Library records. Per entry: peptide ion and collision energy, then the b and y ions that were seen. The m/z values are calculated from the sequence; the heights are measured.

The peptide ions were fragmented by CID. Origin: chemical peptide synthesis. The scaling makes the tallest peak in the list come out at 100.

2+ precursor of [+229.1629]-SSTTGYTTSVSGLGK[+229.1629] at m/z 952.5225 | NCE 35
(317.2022,7) [b1]
(376.2757,30) [y1]
(404.2343,10) [b2]
(433.2972,53) [y2]
(505.2820,20) [b3]
(539.8189,2) [y9(2+)]
(546.3813,11) [y3]
(603.4027,45) [y4]
(606.3297,23) [b4]
(663.3511,42) [b5]
(690.4348,100) [y5]
(789.5032,33) [y6]
(826.4144,57) [b6]
(876.5352,57) [y7]
(927.4621,41) [b7]
(977.5829,41) [y8]
(1028.5098,29) [b8]
(1078.6306,66) [y9]
(1115.5417,29) [b9]
(1214.6102,35) [b10]
(1241.6938,25) [y10]
(1298.7153,44) [y11]
(1301.6422,29) [b11]
(1358.6637,14) [b12]
(1399.7631,27) [y12]
(1471.7478,30) [b13]
(1500.8107,13) [y13]
(1528.7693,13) [b14]
(1587.8428,14) [y14]

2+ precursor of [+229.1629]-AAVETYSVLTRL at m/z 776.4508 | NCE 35
(301.2073,41) [b1]
(372.2444,65) [b2]
(389.2507,6) [y3]
(471.3128,41) [b3]
(502.3347,6) [y4]
(600.3555,59) [b4]
(601.4032,24) [y5]
(688.4352,18) [y6]
(701.4031,29) [b5]
(710.9035,100) [b11(2+)]
(851.4985,18) [y7]
(864.4664,12) [b6]
(951.4985,24) [b7]
(952.5462,59) [y8]
(1050.5669,18) [b8]
(1081.5887,53) [y9]
(1163.6510,18) [b9]
(1180.6572,41) [y10]
(1251.6943,47) [y11]
(1264.6986,6) [b10]

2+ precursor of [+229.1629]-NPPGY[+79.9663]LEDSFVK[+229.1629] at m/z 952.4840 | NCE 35
(344.2131,74) [b1]
(376.2757,23) [y1]
(441.2659,4) [b2]
(475.3441,9) [y2]
(595.3401,1) [b4]
(622.4125,7) [y3]
(709.4446,71) [y4]
(732.3547,13) [y10(2+)]
(780.8810,100) [y11(2+)]
(824.4716,12) [y5]
(838.3698,7) [b5]
(1066.5981,5) [y7]
(1080.4965,7) [b7]
(1195.5234,41) [b8]
(1282.5554,2) [b9]
(1309.6278,1) [y8]
(1366.6493,18) [y9]
(1429.6238,2) [b10]
(1463.7020,20) [y10]
(1528.6923,11) [b11]
(1560.7549,68) [y11]

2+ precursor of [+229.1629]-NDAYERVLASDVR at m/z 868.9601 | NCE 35
(274.1874,34) [y2]
(344.2131,2) [b1]
(458.2722,1) [y8(2+)]
(459.2401,12) [b2]
(530.2772,2) [b3]
(639.8437,17) [y11(2+)]
(660.3675,2) [y6]
(674.8566,1) [b10(2+)]
(693.3405,2) [b4]
(697.3572,2) [y12(2+)]
(732.3701,12) [b11(2+)]
(759.4359,4) [y7]
(781.9042,4) [b12(2+)]
(822.3831,8) [b5]
(915.5370,5) [y8]
(978.4843,2) [b6]
(1190.6367,1) [b8]
(1261.6738,3) [b9]
(1278.6801,8) [y11]
(1348.7058,1) [b10]
(1463.7328,100) [b11]
(1562.8011,4) [b12]

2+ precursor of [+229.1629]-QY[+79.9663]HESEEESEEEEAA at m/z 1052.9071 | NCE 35
(358.2288,1) [b1]
(606.7422,2) [b7(2+)]
(671.2635,6) [b8(2+)]
(714.7795,5) [b9(2+)]
(738.3174,4) [b3]
(764.2945,2) [y7]
(779.3008,8) [b10(2+)]
(843.8221,30) [b11(2+)]
(867.3599,6) [b4]
(893.3370,2) [y8]
(908.3434,56) [b12(2+)]
(954.3920,2) [b5]
(972.8647,88) [b13(2+)]
(1008.3833,100) [b14(2+)]
(1022.3796,9) [y9]
(1083.4346,4) [b6]
(1212.4772,7) [b7]
(1341.5198,12) [b8]
(1367.4968,2) [y12]
(1428.5518,1) [b9]
(1557.5944,4) [b10]
(1686.6370,2) [b11]

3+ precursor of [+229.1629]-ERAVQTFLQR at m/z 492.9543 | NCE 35
(175.1190,14) [y1]
(208.6344,1) [y3(2+)]
(258.1606,17) [b2(2+)]
(282.1686,1) [y4(2+)]
(293.6791,5) [b3(2+)]
(303.1775,8) [y2]
(343.2133,6) [b4(2+)]
(359.2128,6) [b1]
(407.2426,17) [b5(2+)]
(416.2616,20) [y3]
(457.7665,20) [b6(2+)]
(481.7745,3) [y8(2+)]
(515.3139,1) [b2]
(531.3007,83) [b7(2+)]
(559.8251,9) [y9(2+)]
(563.3300,23) [y4]
(587.8427,100) [b8(2+)]
(651.8720,56) [b9(2+)]
(664.3777,35) [y5]
(685.4194,3) [b4]
(792.4363,13) [y6]
(813.4780,1) [b5]
(891.5047,4) [y7]
(914.5257,2) [b6]
(962.5418,4) [y8]
(1061.5941,4) [b7]
(1174.6782,5) [b8]

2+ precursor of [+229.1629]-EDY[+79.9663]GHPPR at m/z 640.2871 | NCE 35
(253.6453,2) [y4(2+)]
(272.1717,5) [y2]
(359.2128,10) [b1]
(369.2245,78) [y3]
(403.6709,1) [y6(2+)]
(456.1785,8) [b5(2+)]
(461.1844,1) [y7(2+)]
(474.2397,57) [b2]
(504.7049,4) [b6(2+)]
(506.2834,9) [y4]
(553.2313,8) [b7(2+)]
(563.3049,4) [y5]
(717.2694,6) [b3]
(774.2909,12) [b4]
(806.3345,44) [y6]
(911.3498,100) [b5]
(921.3615,12) [y7]
(1008.4025,6) [b6]
(1105.4553,6) [b7]

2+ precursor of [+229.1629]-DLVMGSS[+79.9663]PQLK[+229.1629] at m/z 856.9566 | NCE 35
(345.1971,13) [b1]
(376.2757,29) [y1]
(458.2812,14) [b2]
(489.3598,12) [y2]
(513.2651,1) [y7(2+)]
(557.3496,25) [b3]
(578.7854,1) [y8(2+)]
(617.4184,2) [y3]
(628.3196,6) [y9(2+)]
(684.8616,3) [y10(2+)]
(688.3901,15) [b4]
(714.4711,100) [y4]
(745.4116,9) [b5]
(832.4436,5) [b6]
(881.4695,2) [y5]
(968.5015,2) [y6]
(999.4420,3) [b7]
(1025.5229,7) [y7]
(1156.5635,17) [y8]
(1224.5533,4) [b9]
(1255.6318,3) [y9]
(1337.6373,8) [b10]
(1368.7159,5) [y10]

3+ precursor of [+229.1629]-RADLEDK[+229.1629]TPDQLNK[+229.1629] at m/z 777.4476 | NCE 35
(343.2133,2) [b4(2+)]
(376.2757,12) [y1]
(386.2713,3) [b1]
(407.7346,2) [b5(2+)]
(457.3084,4) [b2]
(465.2481,8) [b6(2+)]
(472.2741,2) [y6(2+)]
(490.3187,8) [y2]
(572.3354,28) [b3]
(603.4027,7) [y3]
(643.8771,7) [b7(2+)]
(685.4194,15) [b4]
(694.4009,10) [b8(2+)]
(701.4269,82) [y8(2+)]
(731.4613,51) [y4]
(742.9273,3) [b9(2+)]
(758.9404,18) [y9(2+)]
(800.4408,100) [b10(2+)]
(814.4620,10) [b5]
(823.4617,3) [y10(2+)]
(846.4882,3) [y5]
(864.4700,8) [b11(2+)]
(880.0037,47) [y11(2+)]
(921.0121,5) [b12(2+)]
(929.4890,52) [b6]
(937.5172,3) [y12(2+)]
(943.5410,19) [y6]
(973.0358,11) [y13(2+)]
(978.0336,4) [b13(2+)]
(1044.5887,4) [y7]
(1401.8466,3) [y8]
(1599.8743,2) [b10]